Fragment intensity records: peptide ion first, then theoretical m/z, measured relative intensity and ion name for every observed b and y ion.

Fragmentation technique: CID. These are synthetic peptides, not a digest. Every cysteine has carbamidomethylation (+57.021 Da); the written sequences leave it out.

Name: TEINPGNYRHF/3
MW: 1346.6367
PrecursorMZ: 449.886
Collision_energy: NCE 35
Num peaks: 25
152.076 2 y2++
166.086 88 y1
230.127 5 y3++
231.098 248 b2
303.145 35 y2
311.658 4 y4++
344.182 23 b3
368.680 15 y5++
397.191 25 y6++
445.717 1 y7++
458.225 10 b4
459.246 14 y3
502.738 171 y8++
523.257 11 b9++
559.281 999 y9++
591.786 165 b10++
612.299 2 b6
622.310 16 y4
623.802 136 y10++
726.342 5 b7
736.353 8 y5
793.374 8 y6
890.427 38 y7
1004.470 1 y8
1045.506 1 b9

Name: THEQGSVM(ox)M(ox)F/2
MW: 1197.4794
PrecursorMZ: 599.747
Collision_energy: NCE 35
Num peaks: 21
239.114 110 b2
277.122 4 b5++
313.122 536 y2
368.156 103 b3
370.172 8 b7++
443.690 284 b8++
460.157 999 y3
496.215 328 b4
517.208 901 b9++
549.223 2 y9++
553.237 177 b5
559.225 516 y4
640.269 253 b6
646.258 115 y5
703.279 282 y6
739.337 751 b7
831.338 71 y7
886.372 837 b8
960.380 78 y8
1033.408 67 b9
1097.439 1 y9

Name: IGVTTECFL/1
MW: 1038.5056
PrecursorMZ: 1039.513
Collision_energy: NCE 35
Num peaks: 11
371.229 30 b4
439.201 327 y3
472.277 40 b5
568.244 133 y4
601.319 487 b6
669.291 261 y5
761.350 609 b7
770.339 533 y6
869.407 199 y7
908.418 999 b8
926.429 292 y8

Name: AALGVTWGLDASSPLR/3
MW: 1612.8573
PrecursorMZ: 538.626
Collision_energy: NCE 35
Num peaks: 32
175.119 31 y1
193.132 3 y3++
236.648 20 y4++
256.166 149 b3
280.164 16 y5++
288.203 26 y2
313.187 100 b4
315.682 14 y6++
373.196 57 y7++
385.256 160 y3
412.255 524 b5
429.738 27 y8++
458.248 72 y9++
472.288 108 y4
513.303 143 b6
551.288 98 y10++
559.320 120 y5
601.812 602 y11++
630.357 66 y6
651.346 253 y12++
679.857 768 y13++
699.382 141 b7
736.399 999 y14++
745.384 82 y7
756.404 65 b8
771.917 33 y15++
858.468 16 y8
869.488 44 b9
915.489 11 y9
984.515 84 b10
1055.552 24 b11
1101.569 2 y10

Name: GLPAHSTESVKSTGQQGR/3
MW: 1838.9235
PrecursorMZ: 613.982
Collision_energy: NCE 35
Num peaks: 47
175.119 4 y1
232.140 9 y2
244.632 9 y4++
268.166 14 b3
273.143 7 y5++
282.150 5 b6++
323.667 3 y6++
339.203 24 b4
360.199 16 y3
367.183 24 y7++
397.196 5 b8++
431.230 51 y8++
440.712 11 b9++
476.262 59 b5
480.765 14 y9++
488.258 33 y4
490.246 11 b10++
524.281 101 y10++
545.279 162 y5
554.293 54 b11++
563.294 43 b6
597.809 83 b12++
639.326 101 y12++
646.327 53 y6
648.333 15 b13++
664.341 10 b7
676.844 28 b14++
682.842 282 y13++
733.359 187 y7
740.873 12 b15++
751.371 404 y14++
786.890 173 y15++
793.384 59 b8
804.902 38 b16++
833.413 17 b17++
835.416 999 y16++
861.454 32 y8
880.416 9 b9
891.958 5 y17++
960.522 4 y9
979.484 57 b10
1047.554 6 y10
1107.579 9 b11
1176.597 2 y11
1277.644 2 y12
1352.680 1 b14
1364.676 2 y13

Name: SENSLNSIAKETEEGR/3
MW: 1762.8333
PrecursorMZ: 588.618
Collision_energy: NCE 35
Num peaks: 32
175.119 4 y1
181.095 2 y3++
217.082 75 b2
232.140 14 y2
296.140 5 y5++
331.125 10 b3
361.183 22 y3
418.157 19 b4
424.709 25 y7++
460.228 45 y8++
490.226 31 y4
516.770 43 y9++
522.770 22 b10++
531.241 18 b5
560.286 50 y10++
591.273 1 y5
617.307 88 y11++
637.815 22 b12++
645.284 9 b6
673.849 110 y12++
702.336 16 b13++
717.365 185 y13++
720.316 27 y6
774.387 999 y14++
838.908 24 y15++
845.400 13 b8
848.411 2 y7
916.437 10 b9
919.448 7 y8
1032.532 1 y9
1044.532 1 b10
1173.575 3 b11

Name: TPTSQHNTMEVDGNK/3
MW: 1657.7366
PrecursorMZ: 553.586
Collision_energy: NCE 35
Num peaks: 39
199.108 131 b2
217.106 3 y4++
261.156 16 y2
266.640 14 y5++
300.155 22 b3
318.177 219 y3
326.656 59 b6++
331.161 9 y6++
383.678 184 b7++
387.187 28 b4
396.681 32 y7++
433.204 143 y4
434.201 271 b8++
447.205 40 y8++
499.722 157 b9++
504.227 56 y9++
515.246 56 b5
532.273 286 y5
564.243 148 b10++
572.756 82 y10++
613.777 61 b11++
636.786 13 y11++
652.305 74 b6
661.315 553 y6
671.291 353 b12++
680.302 181 y12++
730.825 999 y13++
756.823 38 b14++
766.348 49 b7
779.352 197 y14++
792.356 322 y7
867.396 34 b8
893.403 149 y8
998.436 11 b9
1007.446 45 y9
1127.479 15 b10
1144.505 20 y10
1226.547 6 b11
1272.564 1 y11

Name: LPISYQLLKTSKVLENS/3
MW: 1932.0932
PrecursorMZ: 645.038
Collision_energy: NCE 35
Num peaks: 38
211.144 54 b2
220.093 17 y2
324.228 27 b3
345.195 1 y6++
349.135 15 y3
411.260 12 b4
439.235 6 y8++
462.219 26 y4
503.282 55 y9++
559.824 21 y10++
561.288 22 y5
574.324 11 b5
579.350 36 b10++
616.366 119 y11++
622.866 29 b11++
680.396 60 y12++
686.914 20 b12++
689.383 27 y6
702.382 50 b6
736.448 73 b13++
761.927 115 y13++
776.415 52 y7
792.990 147 b14++
805.443 815 y14++
815.466 64 b7
857.511 193 b15++
861.985 999 y15++
877.463 113 y8
910.512 492 y16++
914.533 140 b16++
928.550 66 b8
1005.557 33 y9
1056.645 14 b9
1118.642 6 y10
1157.693 3 b10
1231.726 2 y11
1244.725 5 b11
1359.784 2 y12

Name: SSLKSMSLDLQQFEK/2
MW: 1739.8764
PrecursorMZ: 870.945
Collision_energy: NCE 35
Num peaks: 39
276.155 24 y2
288.155 14 b3
361.181 4 b7++
416.250 65 b4
423.224 108 y3
454.230 8 y7++
475.237 10 b9++
503.282 93 b5
510.772 7 y8++
531.779 9 b10++
551.282 104 y4
554.288 8 y9++
595.808 10 b11++
634.323 120 b6
659.837 13 b12++
663.324 28 y11++
679.341 130 y5
721.355 85 b7
727.371 338 y12++
733.371 28 b13++
783.913 141 y13++
792.425 473 y6
797.893 59 b14++
827.429 104 y14++
834.439 169 b8
907.452 404 y7
949.466 273 b9
1020.536 232 y8
1062.550 99 b10
1107.568 610 y9
1190.609 103 b11
1238.609 374 y10
1318.667 91 b12
1325.641 999 y11
1453.736 50 y12
1465.736 67 b13
1566.820 20 y13
1594.778 75 b14
1653.852 1 y14

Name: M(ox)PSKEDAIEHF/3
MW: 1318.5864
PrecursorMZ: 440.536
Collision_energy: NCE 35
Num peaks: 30
166.086 106 y1
245.095 43 b2
273.140 144 y4++
295.136 13 b5++
303.145 60 y2
308.658 29 y5++
332.127 8 b3
352.650 144 b6++
366.172 7 y6++
388.168 68 b7++
430.693 87 y7++
432.188 352 y3
444.710 4 b8++
460.222 17 b4
494.740 51 y8++
509.232 31 b9++
538.256 188 y9++
545.272 393 y4
577.761 269 b10++
586.783 999 y10++
589.265 13 b5
616.309 130 y5
704.292 13 b6
731.336 27 y6
775.329 23 b7
860.378 12 y7
888.413 4 b8
988.473 3 y8
1017.456 9 b9
1075.505 1 y9